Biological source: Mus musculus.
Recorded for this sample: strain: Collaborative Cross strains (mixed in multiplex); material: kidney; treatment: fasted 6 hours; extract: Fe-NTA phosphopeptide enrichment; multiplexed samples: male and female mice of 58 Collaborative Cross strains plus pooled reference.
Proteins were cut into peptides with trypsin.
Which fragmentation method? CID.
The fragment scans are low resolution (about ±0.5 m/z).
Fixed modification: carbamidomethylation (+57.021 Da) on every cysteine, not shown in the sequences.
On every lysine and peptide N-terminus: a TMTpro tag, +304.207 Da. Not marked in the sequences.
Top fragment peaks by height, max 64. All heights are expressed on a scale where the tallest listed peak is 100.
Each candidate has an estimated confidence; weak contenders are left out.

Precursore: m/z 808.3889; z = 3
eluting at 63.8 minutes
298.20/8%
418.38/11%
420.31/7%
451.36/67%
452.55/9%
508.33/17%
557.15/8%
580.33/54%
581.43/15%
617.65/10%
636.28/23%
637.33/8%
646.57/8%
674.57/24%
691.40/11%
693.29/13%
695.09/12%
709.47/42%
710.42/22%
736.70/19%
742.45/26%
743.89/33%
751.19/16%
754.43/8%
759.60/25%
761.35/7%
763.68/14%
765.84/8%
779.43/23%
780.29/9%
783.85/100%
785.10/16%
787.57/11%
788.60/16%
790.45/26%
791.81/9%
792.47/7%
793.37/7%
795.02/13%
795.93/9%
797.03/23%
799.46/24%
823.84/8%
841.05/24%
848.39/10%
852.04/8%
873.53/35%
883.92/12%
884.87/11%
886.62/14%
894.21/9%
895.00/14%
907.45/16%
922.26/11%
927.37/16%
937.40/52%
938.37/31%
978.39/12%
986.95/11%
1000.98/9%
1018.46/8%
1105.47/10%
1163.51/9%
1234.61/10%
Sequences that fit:
1. DSEGPFPAEIAT[Phospho]DEEK, 0.99
Mods: phosphorylation on T12 | Monoisotopic mass: 2422.1438 Da | Intensity explained: 47% | Bonds covered: 11 of 15 | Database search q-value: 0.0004 | Protein's organism: Mus musculus | Measured neutral mass: 2422.145 Da
Matched peaks: 451.36 y1, 580.33 y2, 937.40 b6, 709.47 y3, 873.53 b14-H3PO4++, 743.89 y10++, 938.37 b6 13C, 790.45 b5, 674.57 b10++, 636.28 b3, 710.42 y3 13C, 907.45 y5-H3PO4, 581.43 y2 13C, 693.29 b4, 695.09 y10-H3PO4++ or y9++, 691.40 y3-H2O, 986.95 b15++, 1105.47 b8, 1234.61 b9, 452.55 y1 13C, 637.33 b3 13C, 646.57 y9-H3PO4++, 420.31 b1